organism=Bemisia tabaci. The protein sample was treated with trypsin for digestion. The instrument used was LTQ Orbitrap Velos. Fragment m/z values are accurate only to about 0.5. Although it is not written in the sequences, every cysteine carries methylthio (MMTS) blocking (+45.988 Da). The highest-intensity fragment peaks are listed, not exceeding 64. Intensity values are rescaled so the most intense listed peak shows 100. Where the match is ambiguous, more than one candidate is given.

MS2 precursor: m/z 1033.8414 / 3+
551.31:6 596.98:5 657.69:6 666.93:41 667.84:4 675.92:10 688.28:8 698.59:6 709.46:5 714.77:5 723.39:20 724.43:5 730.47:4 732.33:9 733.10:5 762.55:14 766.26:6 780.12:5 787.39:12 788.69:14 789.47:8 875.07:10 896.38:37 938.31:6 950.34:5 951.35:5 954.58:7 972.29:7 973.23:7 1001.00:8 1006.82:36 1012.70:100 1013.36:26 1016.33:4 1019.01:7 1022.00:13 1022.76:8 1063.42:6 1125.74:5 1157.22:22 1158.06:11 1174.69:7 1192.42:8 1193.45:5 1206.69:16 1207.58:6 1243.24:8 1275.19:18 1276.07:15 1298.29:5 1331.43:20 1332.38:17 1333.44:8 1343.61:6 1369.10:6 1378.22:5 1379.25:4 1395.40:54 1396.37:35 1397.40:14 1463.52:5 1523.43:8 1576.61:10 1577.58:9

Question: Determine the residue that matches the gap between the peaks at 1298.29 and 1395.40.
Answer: Measured gap 97.11 versus residue mass 97.05: a match to proline (P).

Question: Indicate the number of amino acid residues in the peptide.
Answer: 28 residues in total.

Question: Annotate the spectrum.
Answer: 766.26 -> y(7); 938.31 -> y(9); 1298.29 -> y(12); 1395.40 -> y(13); 1523.43 -> y(14); 762.55 -> y(14) 2+; 875.07 -> y(16) 2+; 954.58 -> y(18) 2+; 1019.01 -> y(19) 2+; 1157.22 -> y(21) 2+; 1206.69 -> y(22) 2+; 1275.19 -> y(23) 2+; 1343.61 -> y(24) 2+; 896.38 -> y(24) 3+; 551.31 -> b(5); 787.39 -> b(7); 950.34 -> b(8); 1063.42 -> b(9); 1192.42 -> b(10); 675.92 -> b(12) 2+; 1463.52 -> b(13); 732.33 -> b(13) 2+; 1576.61 -> b(14); 788.69 -> b(14) 2+; 1378.22 -> b(25) 2+; 1369.10 -> b(25)-H2O 2+; 688.28 -> b(6) or b(18) 3+; 1193.45 -> b(10) 13C; 1396.37 -> y(13) 13C; 1577.58 -> b(14) 13C

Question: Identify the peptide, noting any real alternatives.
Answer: ALNDHHVYLEGTLLKPNM[Oxidation]VTAGQSCPTK (prob. 0.99)

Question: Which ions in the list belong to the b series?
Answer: b5, b7, b8, b9, b10, b12, b13, b14 and b25.

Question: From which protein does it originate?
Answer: Fructose-bisphosphate aldolase (BEMITA_LOCUS3829, A0A9P0A1T8), residues 216 to 243 (other genes whose proteins hold it: 1).

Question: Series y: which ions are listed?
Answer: y7, y9, y12, y13, y14, y16, y18, y19, y21, y22, y23 and y24.